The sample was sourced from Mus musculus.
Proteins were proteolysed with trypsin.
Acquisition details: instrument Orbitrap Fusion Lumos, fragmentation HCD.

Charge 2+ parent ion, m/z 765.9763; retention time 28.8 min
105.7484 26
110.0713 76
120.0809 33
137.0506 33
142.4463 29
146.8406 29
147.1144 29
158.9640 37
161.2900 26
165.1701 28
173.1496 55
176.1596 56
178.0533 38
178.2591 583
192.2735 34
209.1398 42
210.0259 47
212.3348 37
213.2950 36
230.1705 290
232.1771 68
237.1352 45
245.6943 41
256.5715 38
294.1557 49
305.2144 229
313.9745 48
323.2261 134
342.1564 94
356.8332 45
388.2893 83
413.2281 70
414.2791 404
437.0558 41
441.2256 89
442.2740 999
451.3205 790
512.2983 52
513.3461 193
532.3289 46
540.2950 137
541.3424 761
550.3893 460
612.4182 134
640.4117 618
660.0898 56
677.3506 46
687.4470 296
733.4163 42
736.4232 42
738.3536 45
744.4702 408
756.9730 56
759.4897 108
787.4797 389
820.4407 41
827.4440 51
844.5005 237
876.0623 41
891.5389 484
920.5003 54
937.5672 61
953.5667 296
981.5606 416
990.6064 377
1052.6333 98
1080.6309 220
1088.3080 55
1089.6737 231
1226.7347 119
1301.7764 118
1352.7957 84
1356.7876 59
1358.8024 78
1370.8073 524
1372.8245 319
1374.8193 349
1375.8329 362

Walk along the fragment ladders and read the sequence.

The precursor at m/z 765.9763 with charge 2+ has a neutral mass of 1529.938 Da.

y series, read from the C-terminus, beginning at water plus a proton (19.018):
y1 451.3205: +432.3027 = K(+304.21)
y2 550.3893: +99.0688 = V
y3 687.4470: +137.0577 = H
y4 744.4702: +57.0232 = G
y5 891.5389: +147.0687 = F
y6 990.6064: +99.0675 = V
y7 1089.6737: +99.0673 = V
Interval from the last y ion to the full peptide (MH+): 441.27 = H with the terminal +304.21

b ions: N-terminus first, starting mass one proton (1.007):
b1 442.2740: +441.2667 = H with the terminal +304.21
b2 541.3424: +99.0684 = V
b3 640.4117: +99.0693 = V
b4 787.4797: +147.0680 = F
b5 844.5005: +57.0208 = G
b6 981.5606: +137.0601 = H
b7 1080.6309: +99.0703 = V
Going from the last b ion to the whole peptide (MH+ minus water): 432.30 = K(+304.21)

Peptide matched to the spectrum: [TMTpro]-HVVFGHVK[TMTpro], computed mass 1529.933 Da.

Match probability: 99%
Assignments: y1 = 451.3205 | y2 = 550.3893 | y3 = 687.4470 | y4 = 744.4702 | y5 = 891.5389 | y6 = 990.6064 | y7 = 1089.6737 | b1 = 442.2740 | b2 = 541.3424 | b3 = 640.4117 | b4 = 787.4797 | b5 = 844.5005 | b6 = 981.5606 | b7 = 1080.6309 | a1 = 414.2791 | a2 = 513.3461 | a3 = 612.4182 | a4 = 759.4897 | a6 = 953.5667 | a7 = 1052.6333 | parent-H2O++ = 756.9730 | HV-CO internal = 209.1398 | HV internal = 237.1352 | GHV internal = 294.1557 | FGH internal = 342.1564 | VFGH internal = 441.2256 | H immonium = 110.0713 | F immonium = 120.0809 | cleaved tag = 305.2144